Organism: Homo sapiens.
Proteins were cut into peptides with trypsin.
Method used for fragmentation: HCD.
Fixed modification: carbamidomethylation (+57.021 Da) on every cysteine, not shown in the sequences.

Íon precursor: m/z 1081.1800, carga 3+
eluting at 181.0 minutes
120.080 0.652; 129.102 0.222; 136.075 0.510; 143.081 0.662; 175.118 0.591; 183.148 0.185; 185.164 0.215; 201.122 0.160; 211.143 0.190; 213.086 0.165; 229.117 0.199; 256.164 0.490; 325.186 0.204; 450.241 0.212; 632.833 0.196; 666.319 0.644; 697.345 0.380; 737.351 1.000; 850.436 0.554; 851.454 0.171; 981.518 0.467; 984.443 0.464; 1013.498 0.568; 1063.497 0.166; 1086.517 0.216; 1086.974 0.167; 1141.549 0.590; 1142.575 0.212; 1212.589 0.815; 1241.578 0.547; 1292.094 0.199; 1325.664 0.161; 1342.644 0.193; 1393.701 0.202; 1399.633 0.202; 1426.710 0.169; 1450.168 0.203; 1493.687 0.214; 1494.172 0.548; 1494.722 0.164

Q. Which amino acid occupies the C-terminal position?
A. Arginine, written R.

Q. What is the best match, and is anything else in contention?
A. [+43.0058]-VLSTNTDDNIGGAHFTETLAQYLASEFQR
Confidence in the match: almost certain, 99%
Runners-up: none close

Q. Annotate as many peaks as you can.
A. y1 (175.12), y3 (450.24), y5 (666.32), y6 (737.35), y7 (850.44), y8 (1013.50), y9 (1141.55), y10 (1212.59), y11 (1325.66), y12 (1426.71), y19²⁺ (1063.50), y23²⁺ (1292.09), y24²⁺ (1342.64), y25²⁺ (1399.63), y26²⁺ (1450.17), y27²⁺ (1493.69), b1 (143.08), b2 (256.16), b3-H2O (325.19), internal-LS (201.12), imm. F (120.08), imm. Y (136.08)

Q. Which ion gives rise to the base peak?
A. At m/z 737.351 the ion is y6, which denotes the last 6 residues (ASEFQR), charge 1+.

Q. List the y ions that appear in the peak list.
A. y1, y3, y5, y6, y7, y8, y9, y10, y11, y12, y19, y23, y24, y25, y26 and y27.

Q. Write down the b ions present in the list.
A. b1 and b2.

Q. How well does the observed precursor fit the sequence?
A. That is an error of -4.4 ppm, since the calculated m/z is 1081.1847.